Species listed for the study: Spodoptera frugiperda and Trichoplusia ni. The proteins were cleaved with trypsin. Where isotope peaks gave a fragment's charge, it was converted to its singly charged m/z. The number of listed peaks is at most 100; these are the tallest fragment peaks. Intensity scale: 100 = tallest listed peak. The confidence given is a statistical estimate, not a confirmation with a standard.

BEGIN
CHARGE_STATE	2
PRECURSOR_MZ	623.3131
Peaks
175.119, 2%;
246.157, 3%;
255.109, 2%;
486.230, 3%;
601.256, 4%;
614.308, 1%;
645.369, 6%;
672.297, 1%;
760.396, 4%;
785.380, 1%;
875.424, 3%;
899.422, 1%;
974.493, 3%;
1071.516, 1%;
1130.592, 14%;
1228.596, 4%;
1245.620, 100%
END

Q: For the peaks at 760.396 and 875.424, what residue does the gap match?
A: Here the gap is 115.028, a match for asparagine (N) with deamidation with its residue mass of 115.027.

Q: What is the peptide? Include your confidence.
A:
  DRVN[+0.9840]DALNATR (confidence 99%)

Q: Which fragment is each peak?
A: 1245.620 = prec, 1130.592 = y_10, 645.369 = y_6, 601.256 = b_5, 760.396 = y_7, 974.493 = y_9, 875.424 = y_8, 486.230 = b_4, 255.109 = b_2-NH3, 175.119 = y_1, 785.380 = b_7, 899.422 = b_8, 1071.516 = b_10, 614.308 = prec-H2O(2+), 672.297 = b_6

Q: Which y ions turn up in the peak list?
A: y1, y6, y7, y8, y9 and y10.

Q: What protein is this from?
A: Heat shock protein 60 (Hsp60, A0A2H1WYZ7, Spodoptera frugiperda), residues 417 to 427 (not unique: other genes encoding it, 5).

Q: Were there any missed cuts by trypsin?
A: The peptide has 1, after R2.

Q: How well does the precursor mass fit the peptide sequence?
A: The m/z should be 623.3127 in theory, so the error is +0.6 ppm.